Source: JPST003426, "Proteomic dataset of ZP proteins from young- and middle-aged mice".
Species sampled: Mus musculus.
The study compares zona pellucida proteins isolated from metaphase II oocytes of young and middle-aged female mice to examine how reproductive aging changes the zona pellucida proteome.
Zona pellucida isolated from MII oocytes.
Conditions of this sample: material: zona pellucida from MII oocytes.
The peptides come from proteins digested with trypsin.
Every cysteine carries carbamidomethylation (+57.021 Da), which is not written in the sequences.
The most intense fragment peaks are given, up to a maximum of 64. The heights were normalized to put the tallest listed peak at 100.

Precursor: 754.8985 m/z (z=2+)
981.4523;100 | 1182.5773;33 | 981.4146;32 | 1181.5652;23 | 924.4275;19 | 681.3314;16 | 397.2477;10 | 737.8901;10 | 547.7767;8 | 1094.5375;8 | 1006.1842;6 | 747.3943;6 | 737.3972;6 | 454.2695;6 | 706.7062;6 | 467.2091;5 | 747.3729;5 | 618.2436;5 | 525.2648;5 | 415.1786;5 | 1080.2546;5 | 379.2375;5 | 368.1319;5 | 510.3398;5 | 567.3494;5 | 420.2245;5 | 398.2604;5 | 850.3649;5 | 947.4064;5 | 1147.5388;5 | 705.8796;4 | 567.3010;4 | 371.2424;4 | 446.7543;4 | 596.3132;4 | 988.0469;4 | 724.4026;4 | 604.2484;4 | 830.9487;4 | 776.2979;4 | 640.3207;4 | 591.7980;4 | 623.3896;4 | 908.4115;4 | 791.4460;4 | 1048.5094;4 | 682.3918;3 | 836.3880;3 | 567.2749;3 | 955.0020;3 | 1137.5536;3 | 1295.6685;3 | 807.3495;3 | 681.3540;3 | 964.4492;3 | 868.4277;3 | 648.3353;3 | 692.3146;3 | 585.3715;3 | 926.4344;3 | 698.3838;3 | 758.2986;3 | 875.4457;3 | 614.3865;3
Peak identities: 420.2245 (y4); 681.3314 (y6); 924.4275 (y8); 981.4523 (y9); 1094.5375 (y10); 547.7767 (y10 2+); 1181.5652 (y11); 585.3715 (b6); 397.2477 (b4-H2O); 567.3494 (b6-H2O); 1182.5773 (y11 13C)
Possible identities:
  TLLSIGGWNFGTSR - 0.90
Modifications: none
Monoisotopic mass: 1507.7783 Da
Intensity explained: 48%
Bonds covered: 6 of 13
Protein match: Oviduct-specific glycoprotein (Ovgp1, Q62010)
Observed mass: 1507.782 Da